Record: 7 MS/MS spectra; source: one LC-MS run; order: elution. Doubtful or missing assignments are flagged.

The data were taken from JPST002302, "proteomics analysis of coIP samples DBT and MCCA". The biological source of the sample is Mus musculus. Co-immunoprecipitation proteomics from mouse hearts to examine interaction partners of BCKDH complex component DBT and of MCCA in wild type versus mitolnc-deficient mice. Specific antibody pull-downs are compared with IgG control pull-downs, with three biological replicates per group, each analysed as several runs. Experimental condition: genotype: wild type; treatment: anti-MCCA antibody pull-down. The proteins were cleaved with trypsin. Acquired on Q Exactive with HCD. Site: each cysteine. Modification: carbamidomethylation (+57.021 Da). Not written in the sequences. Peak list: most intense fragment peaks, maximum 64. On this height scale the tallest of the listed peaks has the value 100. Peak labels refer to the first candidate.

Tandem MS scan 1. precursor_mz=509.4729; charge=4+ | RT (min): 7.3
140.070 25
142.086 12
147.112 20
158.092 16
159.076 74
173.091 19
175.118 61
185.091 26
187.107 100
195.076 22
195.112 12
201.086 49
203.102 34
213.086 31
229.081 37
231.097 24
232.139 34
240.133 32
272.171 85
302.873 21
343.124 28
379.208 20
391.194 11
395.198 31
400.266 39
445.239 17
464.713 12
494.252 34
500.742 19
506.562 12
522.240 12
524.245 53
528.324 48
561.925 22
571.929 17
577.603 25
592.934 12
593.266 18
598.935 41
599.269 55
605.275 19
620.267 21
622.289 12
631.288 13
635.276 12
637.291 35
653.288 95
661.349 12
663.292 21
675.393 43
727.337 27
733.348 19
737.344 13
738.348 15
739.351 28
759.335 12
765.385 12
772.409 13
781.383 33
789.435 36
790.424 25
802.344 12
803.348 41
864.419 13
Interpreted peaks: no ion series assigned
Proposed peptides: no reliable match

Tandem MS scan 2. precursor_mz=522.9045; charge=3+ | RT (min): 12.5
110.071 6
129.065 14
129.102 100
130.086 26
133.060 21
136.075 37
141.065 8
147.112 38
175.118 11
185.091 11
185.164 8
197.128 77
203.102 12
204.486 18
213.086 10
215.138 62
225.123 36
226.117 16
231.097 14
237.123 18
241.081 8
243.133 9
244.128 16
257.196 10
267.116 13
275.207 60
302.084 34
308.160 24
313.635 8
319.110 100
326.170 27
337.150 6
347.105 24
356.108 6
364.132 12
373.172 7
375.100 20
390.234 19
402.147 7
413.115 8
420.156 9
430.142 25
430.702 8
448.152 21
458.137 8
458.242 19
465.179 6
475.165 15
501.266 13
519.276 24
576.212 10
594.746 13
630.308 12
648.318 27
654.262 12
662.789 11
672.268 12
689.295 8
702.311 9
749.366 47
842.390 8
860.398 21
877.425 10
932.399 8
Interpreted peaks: no ion series assigned
Proposed peptides: unknown

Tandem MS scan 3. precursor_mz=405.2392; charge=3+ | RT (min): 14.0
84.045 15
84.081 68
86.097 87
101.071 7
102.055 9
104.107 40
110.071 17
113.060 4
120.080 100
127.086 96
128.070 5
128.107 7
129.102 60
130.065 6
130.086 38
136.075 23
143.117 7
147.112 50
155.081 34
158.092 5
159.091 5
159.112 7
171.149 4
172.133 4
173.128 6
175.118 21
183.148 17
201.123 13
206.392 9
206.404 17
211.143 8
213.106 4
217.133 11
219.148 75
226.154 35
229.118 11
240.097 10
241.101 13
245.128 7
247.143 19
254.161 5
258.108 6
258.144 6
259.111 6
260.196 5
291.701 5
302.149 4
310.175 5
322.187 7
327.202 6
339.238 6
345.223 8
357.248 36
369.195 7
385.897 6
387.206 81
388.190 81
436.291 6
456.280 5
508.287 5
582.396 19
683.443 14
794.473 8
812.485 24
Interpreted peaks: no ion series assigned
Proposed peptides: unknown
Some peaks fit a peptide that may have been co-isolated: GPFVETPKPIK/3 at m/z 404.90, with 147.11: y1 | 155.08: b2 | 260.20: y2 | 302.15: b3 | 357.25: y3 | 582.40: y5 | 683.44: y6 | 812.49: y7

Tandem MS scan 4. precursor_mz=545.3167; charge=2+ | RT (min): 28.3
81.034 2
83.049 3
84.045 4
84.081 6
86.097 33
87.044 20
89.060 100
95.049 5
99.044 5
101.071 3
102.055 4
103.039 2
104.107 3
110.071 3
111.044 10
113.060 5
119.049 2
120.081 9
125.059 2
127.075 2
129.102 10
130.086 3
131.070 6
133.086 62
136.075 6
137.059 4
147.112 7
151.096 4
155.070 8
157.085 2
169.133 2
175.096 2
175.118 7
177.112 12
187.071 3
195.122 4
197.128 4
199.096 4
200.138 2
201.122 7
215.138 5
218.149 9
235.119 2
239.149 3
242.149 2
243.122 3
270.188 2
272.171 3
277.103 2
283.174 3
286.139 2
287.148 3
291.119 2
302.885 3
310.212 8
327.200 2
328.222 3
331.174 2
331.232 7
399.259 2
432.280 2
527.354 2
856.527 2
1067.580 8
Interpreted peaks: no ion series assigned
Proposed peptides: no confident match

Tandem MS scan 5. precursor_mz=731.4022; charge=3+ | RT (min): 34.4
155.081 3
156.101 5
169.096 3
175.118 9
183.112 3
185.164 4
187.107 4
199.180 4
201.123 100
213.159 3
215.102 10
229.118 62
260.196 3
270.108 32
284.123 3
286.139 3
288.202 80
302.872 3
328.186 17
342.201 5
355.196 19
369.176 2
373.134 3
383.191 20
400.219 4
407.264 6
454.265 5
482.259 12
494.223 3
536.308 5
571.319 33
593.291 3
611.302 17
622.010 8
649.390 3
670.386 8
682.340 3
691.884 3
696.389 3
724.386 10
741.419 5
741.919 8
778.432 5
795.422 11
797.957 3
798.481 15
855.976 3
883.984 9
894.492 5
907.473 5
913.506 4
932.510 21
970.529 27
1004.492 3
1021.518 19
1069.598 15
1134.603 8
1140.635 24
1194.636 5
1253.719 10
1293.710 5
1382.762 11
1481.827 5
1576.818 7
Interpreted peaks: no ion series assigned
Proposed peptides: none found
Some peaks fit a peptide that may have been co-isolated: DIVPGDIVEIAVGDKVPADIR/3 at m/z 731.07, with 175.12: y1 | 229.12: b2 | 288.20: y2 | 328.19: b3 | 482.26: b5 | 571.32: y5 | 670.39: y6 | 798.48: y7 | 913.51: y8 | 970.53: y9 | 1069.60: y10 | 1140.64: y11 | 1253.72: y12 | 1382.76: y13 | 1481.83: y14

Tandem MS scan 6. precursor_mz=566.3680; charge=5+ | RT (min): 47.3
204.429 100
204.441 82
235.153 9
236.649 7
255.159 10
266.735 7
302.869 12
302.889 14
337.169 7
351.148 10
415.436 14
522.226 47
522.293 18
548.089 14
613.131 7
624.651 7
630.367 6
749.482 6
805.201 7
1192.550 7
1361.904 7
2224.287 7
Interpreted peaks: no ion series assigned
Proposed peptides: unknown

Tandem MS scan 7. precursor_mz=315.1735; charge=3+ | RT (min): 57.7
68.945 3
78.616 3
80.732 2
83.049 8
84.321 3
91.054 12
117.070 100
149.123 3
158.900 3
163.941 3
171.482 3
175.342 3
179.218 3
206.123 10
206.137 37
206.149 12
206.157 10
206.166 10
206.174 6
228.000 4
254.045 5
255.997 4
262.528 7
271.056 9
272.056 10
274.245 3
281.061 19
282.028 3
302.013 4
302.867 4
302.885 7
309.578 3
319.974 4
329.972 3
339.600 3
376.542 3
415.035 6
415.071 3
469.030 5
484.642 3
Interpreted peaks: no ion series assigned
Proposed peptides: unknown